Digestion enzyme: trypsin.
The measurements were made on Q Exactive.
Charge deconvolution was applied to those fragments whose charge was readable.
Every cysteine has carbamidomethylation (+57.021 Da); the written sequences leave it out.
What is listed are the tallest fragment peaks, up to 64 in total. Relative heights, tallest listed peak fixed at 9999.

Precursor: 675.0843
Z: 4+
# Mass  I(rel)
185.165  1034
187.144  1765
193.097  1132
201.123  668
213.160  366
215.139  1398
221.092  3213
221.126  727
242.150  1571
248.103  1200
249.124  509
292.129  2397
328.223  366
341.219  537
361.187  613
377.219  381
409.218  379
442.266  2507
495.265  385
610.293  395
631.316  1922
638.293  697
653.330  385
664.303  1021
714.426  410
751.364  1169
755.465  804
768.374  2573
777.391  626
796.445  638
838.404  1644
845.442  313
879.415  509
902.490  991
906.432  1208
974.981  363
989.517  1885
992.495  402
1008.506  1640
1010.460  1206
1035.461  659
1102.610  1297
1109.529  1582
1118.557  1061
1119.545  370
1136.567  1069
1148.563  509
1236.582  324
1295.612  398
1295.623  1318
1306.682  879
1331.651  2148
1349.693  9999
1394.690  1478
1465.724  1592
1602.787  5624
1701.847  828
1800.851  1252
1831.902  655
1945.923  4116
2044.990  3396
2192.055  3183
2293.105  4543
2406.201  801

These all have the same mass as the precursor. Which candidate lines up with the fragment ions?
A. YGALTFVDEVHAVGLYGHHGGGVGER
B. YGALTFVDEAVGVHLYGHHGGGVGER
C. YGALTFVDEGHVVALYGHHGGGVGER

(A)
Matched b and y ions per candidate: 17 for A, 13 for B and 13 for C.

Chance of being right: 99%
Ions assigned:
y3: 361.187
y7: 631.316
y8: 768.374
y13: 1295.623
y14: 1394.690
y15: 1465.724
y16: 1602.787
y17: 1701.847
y19: 1945.923
y20: 2044.990
y21: 2192.055
y22: 2293.105
y23: 2406.201
b2: 221.092
b3: 292.129
b6: 653.330
b22++: 1119.545
a2: 193.097
internal LT-CO: 187.144
internal LT: 215.139
internal TF-CO: 221.126
internal GAL: 242.150
internal TF: 249.124
internal AVGL: 341.219